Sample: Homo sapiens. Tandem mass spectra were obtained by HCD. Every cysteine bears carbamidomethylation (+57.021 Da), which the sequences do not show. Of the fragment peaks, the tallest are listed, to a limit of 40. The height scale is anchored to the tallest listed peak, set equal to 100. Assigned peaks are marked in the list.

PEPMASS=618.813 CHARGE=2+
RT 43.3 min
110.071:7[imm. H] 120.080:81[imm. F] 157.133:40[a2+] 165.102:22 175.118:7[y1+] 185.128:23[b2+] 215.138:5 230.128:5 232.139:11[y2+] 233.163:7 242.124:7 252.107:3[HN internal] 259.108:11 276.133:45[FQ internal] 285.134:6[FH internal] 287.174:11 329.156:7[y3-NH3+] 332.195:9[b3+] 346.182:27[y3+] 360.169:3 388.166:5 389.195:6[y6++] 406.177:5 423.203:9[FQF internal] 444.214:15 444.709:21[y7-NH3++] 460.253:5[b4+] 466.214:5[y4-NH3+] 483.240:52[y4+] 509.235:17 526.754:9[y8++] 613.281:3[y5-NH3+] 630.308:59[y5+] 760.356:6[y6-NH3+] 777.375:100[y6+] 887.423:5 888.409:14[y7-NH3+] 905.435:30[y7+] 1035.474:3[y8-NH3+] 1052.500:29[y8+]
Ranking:
1) ALFQFFHNGR, 0.99
Chemical formula: C59H81N17O13 | From protein: Inositol hexakisphosphate kinase 2 (IP6K2, Q9UHH9) | Protein positions: 288-297 | Taxon: Homo sapiens | Observed mass: 1235.611 Da